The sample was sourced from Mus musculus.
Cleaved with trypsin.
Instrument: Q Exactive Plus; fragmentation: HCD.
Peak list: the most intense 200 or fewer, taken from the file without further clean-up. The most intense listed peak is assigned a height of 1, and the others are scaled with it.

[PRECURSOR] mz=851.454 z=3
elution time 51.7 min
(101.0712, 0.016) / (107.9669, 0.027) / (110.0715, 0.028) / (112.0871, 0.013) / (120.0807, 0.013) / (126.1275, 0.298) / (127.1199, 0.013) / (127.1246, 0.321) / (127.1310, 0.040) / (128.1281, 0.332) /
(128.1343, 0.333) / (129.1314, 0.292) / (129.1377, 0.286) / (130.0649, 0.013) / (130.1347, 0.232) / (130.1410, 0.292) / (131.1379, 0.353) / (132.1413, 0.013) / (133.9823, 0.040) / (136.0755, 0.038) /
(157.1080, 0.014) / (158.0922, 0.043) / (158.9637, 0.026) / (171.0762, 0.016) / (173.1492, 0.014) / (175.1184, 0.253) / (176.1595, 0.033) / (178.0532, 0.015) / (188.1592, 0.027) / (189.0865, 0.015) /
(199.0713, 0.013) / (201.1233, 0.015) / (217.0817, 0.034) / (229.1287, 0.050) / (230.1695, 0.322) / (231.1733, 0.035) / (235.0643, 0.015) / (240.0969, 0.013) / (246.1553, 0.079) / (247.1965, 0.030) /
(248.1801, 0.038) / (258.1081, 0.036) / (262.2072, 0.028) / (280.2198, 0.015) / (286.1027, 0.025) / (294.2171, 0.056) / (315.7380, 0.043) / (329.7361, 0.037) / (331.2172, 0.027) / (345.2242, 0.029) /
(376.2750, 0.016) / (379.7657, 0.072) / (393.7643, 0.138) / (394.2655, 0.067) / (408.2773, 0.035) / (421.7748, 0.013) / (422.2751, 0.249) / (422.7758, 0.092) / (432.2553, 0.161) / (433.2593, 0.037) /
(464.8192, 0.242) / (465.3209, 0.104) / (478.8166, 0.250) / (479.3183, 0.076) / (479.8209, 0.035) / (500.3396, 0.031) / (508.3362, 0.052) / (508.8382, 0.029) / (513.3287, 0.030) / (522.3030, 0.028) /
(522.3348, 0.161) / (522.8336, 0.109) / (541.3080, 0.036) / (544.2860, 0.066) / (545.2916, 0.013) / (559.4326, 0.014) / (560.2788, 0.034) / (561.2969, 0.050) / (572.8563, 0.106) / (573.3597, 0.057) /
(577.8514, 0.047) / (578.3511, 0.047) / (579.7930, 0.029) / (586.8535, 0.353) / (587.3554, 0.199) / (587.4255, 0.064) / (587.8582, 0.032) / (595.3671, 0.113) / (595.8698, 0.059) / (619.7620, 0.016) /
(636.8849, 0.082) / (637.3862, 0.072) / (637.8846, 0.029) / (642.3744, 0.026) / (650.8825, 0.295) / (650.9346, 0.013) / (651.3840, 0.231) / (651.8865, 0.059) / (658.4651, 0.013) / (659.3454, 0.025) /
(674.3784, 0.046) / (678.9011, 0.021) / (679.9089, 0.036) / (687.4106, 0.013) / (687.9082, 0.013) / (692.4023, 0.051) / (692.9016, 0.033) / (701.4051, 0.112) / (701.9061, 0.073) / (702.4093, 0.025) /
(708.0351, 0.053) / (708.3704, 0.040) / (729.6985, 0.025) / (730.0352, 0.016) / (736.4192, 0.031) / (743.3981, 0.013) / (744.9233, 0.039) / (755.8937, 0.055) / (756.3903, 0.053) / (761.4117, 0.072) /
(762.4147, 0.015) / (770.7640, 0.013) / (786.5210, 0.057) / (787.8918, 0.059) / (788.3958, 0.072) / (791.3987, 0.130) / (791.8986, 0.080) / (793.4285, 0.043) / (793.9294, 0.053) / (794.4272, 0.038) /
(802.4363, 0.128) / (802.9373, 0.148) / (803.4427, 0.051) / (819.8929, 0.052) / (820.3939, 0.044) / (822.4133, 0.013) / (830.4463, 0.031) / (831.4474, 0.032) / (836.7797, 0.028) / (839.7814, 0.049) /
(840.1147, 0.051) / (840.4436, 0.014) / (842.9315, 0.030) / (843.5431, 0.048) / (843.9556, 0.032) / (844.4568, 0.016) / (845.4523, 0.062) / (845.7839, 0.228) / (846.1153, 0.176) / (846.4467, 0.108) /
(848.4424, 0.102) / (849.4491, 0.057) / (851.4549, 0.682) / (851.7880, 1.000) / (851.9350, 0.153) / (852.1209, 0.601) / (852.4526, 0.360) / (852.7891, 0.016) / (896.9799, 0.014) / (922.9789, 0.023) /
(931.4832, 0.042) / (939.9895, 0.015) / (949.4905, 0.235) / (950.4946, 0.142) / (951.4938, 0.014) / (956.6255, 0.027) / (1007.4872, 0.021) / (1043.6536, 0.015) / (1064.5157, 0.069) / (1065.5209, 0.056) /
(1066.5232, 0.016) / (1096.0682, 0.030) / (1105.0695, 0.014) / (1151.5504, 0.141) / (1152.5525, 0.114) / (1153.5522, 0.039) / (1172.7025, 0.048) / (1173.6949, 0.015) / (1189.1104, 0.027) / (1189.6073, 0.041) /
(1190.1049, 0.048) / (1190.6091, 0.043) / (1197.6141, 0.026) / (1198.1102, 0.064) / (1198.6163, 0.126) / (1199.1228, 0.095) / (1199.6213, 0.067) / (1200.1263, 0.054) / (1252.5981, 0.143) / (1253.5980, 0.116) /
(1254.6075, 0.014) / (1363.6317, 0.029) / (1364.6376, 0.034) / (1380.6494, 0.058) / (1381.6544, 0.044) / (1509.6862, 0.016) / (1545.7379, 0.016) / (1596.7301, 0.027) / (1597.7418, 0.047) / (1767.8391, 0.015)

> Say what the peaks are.
175.12	y1 +R
246.16	y2 +A
345.22	y3 +V
432.26	y4 +S
561.30	y5 +E
674.38	y6 +L
761.41	y7 +S
848.44	y8 +S
949.49	y9 +T
1064.52	y10 +D
1151.55	y11 +S
1252.60	y12 +T
1380.65	y13 +Q
1509.69	y14 +E
1596.73	y15 +S
587.43	b1 +(tmt)-K(tmt)
294.22	b1^2+
658.47	b2 +A
329.74	b2^2+
786.52	b3 +Q
393.76	b3^2+
843.54	b4 +G
422.28	b4^2+
956.63	b5 +L
478.82	b5^2+
1043.65	b6 +S
522.33	b6^2+
1172.70	b7 +E
586.85	b7^2+
650.88	b8^2+ +Q
701.41	b9^2+ +T
744.92	b10^2+ +S
802.44	b11^2+ +D
939.99	b14^2+ +TSS
157.11	y1-H2O
158.09	y1-NH3
229.13	y2-NH3
743.40	y7-H2O
931.48	y9-H2O
1363.63	y13-NH3
513.33	b6-H2O^2+
577.85	b7-H2O^2+
642.37	b8-NH3^2+
692.40	b9-H2O^2+
793.43	b11-H2O^2+
793.93	b11-NH3^2+
843.96	b12-H2O^2+
559.43	a1
845.45	precursor-H2O^3+
845.78	precursor-NH3^3+
851.45	precursor^3+
171.08	internal TS-H2O
189.09	internal TS
199.07	internal SE-H2O
201.12	internal LS
217.08	internal SE
240.10	internal EQ-H2O
258.11	internal EQ
101.07	immonium Q
112.09	immonium R-NH3
230.17	whole tag
126.13	tag reporter
127.12	tag reporter
127.12	tag reporter
127.13	tag reporter
128.13	tag reporter
128.13	tag reporter
129.13	tag reporter
129.14	tag reporter
130.13	tag reporter
130.14	tag reporter
131.14	tag reporter
132.14	tag reporter M+1
231.17	whole tag M+1
394.27	b3^2+ M+1
422.78	b4^2+ M+1
433.26	y4 M+1
479.32	b5^2+ M+1
479.82	b5^2+ M+2
522.83	b6^2+ M+1
578.35	b7-H2O^2+ M+1
587.36	b7^2+ M+1
587.86	b7^2+ M+2
651.38	b8^2+ M+1
651.89	b8^2+ M+2
692.90	b9-H2O^2+ M+1
701.91	b9^2+ M+1
702.41	b9^2+ M+2
762.41	y7 M+1
794.43	b11-NH3^2+ M+1
802.94	b11^2+ M+1
803.44	b11^2+ M+2
844.46	b12-H2O^2+ M+1
846.12	precursor-NH3^3+ M+1
846.45	precursor-NH3^3+ M+2
849.45	y8 M+1
851.79	precursor^3+ M+1
852.12	precursor^3+ M+2
852.45	precursor^3+ M+3
950.49	y9 M+1
951.49	y9 M+2
1065.52	y10 M+1
1066.52	y10 M+2
1152.55	y11 M+1
1153.55	y11 M+2
1253.60	y12 M+1
1254.61	y12 M+2
1364.64	y13-NH3 M+1
1381.65	y13 M+1
1597.74	y15 M+1

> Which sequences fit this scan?
(tmt)-K(tmt)AQGLSEQTSDTSSLESVAR
How sure: confident

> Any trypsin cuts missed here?
1 skipped, after K1.

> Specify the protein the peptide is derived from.
Transcriptional repressor NF-X1 (Nfx1, B1AY10), residues 117 to 136.

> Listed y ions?
y1, y2, y3, y4, y5, y6, y7, y8, y9, y10, y11, y12, y13, y14 and y15.

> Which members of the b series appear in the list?
b1, b2, b3, b4, b5, b6, b7, b8, b9, b10, b11 and b14.